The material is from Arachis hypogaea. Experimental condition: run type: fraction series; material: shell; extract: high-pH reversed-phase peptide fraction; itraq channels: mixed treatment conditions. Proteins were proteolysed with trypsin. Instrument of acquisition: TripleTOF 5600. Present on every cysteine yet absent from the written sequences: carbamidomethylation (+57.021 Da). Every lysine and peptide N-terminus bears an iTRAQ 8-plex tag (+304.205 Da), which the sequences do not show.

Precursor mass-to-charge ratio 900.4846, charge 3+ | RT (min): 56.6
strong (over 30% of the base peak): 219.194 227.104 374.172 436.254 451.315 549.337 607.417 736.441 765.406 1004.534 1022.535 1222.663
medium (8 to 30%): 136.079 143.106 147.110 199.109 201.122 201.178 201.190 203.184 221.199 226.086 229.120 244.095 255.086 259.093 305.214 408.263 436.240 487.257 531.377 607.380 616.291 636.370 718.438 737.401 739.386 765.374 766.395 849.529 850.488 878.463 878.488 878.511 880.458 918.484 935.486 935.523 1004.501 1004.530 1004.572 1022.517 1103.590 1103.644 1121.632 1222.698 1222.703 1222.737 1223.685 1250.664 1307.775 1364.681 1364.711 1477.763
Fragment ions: [(451.32, "y1+ +K"), (607.42, "y3+ +GV"), (736.44, "y4+ +E"), (849.53, "y5+ +I"), (1222.70, "y8+ +PEF"), (436.25, "b1+ +M"), (549.34, "b2+ +L"), (636.37, "b3+ +S"), (765.41, "b4+ +E"), (878.49, "b5+ +I"), (935.52, "b6+ +G"), (1022.54, "b7+ +S"), (1121.63, "b8+ +V"), (1250.66, "b9+ +E"), (1364.71, "b10+ +N"), (1477.76, "b11+ +I"), (718.44, "y4-H2O+"), (1004.53, "b7-H2O+"), (1103.59, "b8-H2O+"), (408.26, "a1+"), (1222.66, "a9+"), (199.11, "internal PE-CO"), (201.12, "internal LS"), (227.10, "internal PE"), (229.12, "internal VE"), (244.10, "internal EN"), (374.17, "internal PEF"), (487.26, "internal IPEF"), (305.21, "tag ion")]
Best candidate: MLSEIGSVENIPEFIEGVK (confidence 99%)
Theoretical neutral mass: 2698.4713 Da
Mass error: -14.6 ppm
Intensity explained: 60%
Cleavages seen: 15 of 18
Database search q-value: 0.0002
Measured neutral mass: 2698.432 Da